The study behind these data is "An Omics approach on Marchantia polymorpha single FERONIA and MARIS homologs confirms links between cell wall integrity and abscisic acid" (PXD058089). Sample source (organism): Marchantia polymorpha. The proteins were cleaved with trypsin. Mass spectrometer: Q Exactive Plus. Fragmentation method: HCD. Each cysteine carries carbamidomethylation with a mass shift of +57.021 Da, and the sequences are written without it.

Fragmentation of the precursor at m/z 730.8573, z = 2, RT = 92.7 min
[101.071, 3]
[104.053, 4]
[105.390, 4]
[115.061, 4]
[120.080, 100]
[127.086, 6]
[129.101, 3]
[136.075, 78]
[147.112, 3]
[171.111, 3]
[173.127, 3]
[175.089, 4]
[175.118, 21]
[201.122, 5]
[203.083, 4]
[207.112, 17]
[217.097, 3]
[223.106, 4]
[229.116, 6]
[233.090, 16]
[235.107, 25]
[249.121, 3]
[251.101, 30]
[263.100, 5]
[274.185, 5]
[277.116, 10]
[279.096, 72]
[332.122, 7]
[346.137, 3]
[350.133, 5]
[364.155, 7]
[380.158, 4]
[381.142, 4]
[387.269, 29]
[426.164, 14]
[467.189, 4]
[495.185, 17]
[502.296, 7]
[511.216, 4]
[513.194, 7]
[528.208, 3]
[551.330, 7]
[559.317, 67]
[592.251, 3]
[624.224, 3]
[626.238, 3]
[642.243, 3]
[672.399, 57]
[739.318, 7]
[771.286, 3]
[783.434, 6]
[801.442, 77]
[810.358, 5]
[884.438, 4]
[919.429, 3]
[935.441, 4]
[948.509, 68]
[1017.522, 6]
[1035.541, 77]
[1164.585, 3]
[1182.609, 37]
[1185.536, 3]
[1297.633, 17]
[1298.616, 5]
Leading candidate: YDFSFEIGDLVR (confidence 0.99)
Modified residues: none
Elemental formula: C68H97N15O21
Theoretical neutral mass: 1459.6983 Da
Cleavages seen: 11 of 11
Observed mass: 1459.700 Da
Order taken from the database: none
What each peak is:
[101.071, 3] [?]
[104.053, 4] [?]
[105.390, 4] [?]
[115.061, 4] [?]
[120.080, 100] [imm F]
[127.086, 6] [?]
[129.101, 3] [?]
[136.075, 78] [imm Y]
[147.112, 3] [?]
[171.111, 3] [int IG]
[173.127, 3] [?]
[175.089, 4] [?]
[175.118, 21] [y1]
[201.122, 5] [int DL-CO]
[203.083, 4] [?]
[207.112, 17] [int FS-CO]
[217.097, 3] [int FS-H2O]
[223.106, 4] [?]
[229.116, 6] [int DL]
[233.090, 16] [?]
[235.107, 25] [int FS]
[249.121, 3] [int FE-CO]
[251.101, 30] [a2]
[263.100, 5] [int DF]
[274.185, 5] [y2]
[277.116, 10] [int FE]
[279.096, 72] [b2]
[332.122, 7] [int DFS-H2O]
[346.137, 3] [?]
[350.133, 5] [int DFS]
[364.155, 7] [?]
[380.158, 4] [?]
[381.142, 4] [?]
[387.269, 29] [y3]
[426.164, 14] [b3]
[467.189, 4] [?]
[495.185, 17] [b4-H2O]
[502.296, 7] [y4]
[511.216, 4] [int FSFE]
[513.194, 7] [b4]
[528.208, 3] [?]
[551.330, 7] [?]
[559.317, 67] [y5]
[592.251, 3] [?]
[624.224, 3] [?]
[626.238, 3] [?]
[642.243, 3] [?]
[672.399, 57] [y6]
[739.318, 7] [?]
[771.286, 3] [?]
[783.434, 6] [y7-H2O]
[801.442, 77] [y7]
[810.358, 5] [?]
[884.438, 4] [?]
[919.429, 3] [?]
[935.441, 4] [?]
[948.509, 68] [y8]
[1017.522, 6] [y9-H2O]
[1035.541, 77] [y9]
[1164.585, 3] [?]
[1182.609, 37] [y10]
[1185.536, 3] [?]
[1297.633, 17] [y11]
[1298.616, 5] [?]